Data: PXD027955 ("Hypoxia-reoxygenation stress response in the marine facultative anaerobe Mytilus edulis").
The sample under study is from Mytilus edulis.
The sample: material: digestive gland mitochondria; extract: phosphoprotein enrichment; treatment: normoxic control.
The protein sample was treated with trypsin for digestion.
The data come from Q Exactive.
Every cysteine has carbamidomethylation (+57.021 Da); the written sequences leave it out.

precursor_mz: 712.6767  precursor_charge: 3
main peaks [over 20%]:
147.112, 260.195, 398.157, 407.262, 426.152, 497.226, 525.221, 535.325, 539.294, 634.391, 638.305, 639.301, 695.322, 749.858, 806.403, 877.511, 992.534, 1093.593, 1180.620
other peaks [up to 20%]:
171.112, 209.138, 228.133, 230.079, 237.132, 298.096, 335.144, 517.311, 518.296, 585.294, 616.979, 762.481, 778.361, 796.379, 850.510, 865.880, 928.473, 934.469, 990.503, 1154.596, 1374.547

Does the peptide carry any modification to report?
None.

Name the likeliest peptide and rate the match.
AGCHVIGTCSTDDKVQFLK - 99%

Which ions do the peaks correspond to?
147.112 is y1, 260.195 is y2, 407.262 is y3, 535.325 is y4, 634.391 is y5, 762.481 is y6, 877.511 is y7, 992.534 is y8, 1093.593 is y9, 1180.620 is y10, 749.858 is y13^2, 806.403 is y14^2, 426.152 is b4, 525.221 is b5, 638.305 is b6, 695.322 is b7, 796.379 is b8, 1374.547 is b13, 517.311 is y4-18, 518.296 is y4-17, 778.361 is b8-18, 398.157 is a4, 497.226 is a5, 171.112 is int IG, 209.138 is int HV-28, 228.133 is int VQ, 237.132 is int HV, 298.096 is int CH